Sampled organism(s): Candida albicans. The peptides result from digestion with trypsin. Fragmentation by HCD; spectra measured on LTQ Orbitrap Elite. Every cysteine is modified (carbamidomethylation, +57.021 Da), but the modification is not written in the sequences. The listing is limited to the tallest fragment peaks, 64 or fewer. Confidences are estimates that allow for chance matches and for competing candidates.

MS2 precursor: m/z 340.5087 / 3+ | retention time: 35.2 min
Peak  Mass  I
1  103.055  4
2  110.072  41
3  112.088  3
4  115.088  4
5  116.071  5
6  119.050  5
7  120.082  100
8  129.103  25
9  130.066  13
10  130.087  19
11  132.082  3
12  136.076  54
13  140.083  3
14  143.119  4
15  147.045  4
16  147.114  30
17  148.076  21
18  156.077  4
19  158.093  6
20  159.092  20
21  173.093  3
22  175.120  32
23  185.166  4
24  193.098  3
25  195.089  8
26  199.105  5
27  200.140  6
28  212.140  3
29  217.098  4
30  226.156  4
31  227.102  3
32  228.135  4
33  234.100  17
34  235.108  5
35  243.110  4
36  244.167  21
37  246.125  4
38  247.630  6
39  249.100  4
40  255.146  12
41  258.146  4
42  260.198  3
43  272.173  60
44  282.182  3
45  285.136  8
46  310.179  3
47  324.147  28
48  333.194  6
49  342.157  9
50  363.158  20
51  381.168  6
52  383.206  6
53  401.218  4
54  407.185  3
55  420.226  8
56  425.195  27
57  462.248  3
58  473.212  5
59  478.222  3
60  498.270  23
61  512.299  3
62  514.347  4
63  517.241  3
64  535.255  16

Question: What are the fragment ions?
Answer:
110.072  immonium H
112.088  immonium R-NH3
158.093  y1-NH3
159.092  immonium W
175.120  y1
255.146  y2-NH3
272.173  y2
324.147  b2
383.206  y3-H2O
401.218  y3
407.185  b3-H2O
425.195  b3
498.270  y4

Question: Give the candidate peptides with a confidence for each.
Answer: HWTPPEPR
Confidence: almost certain, 99%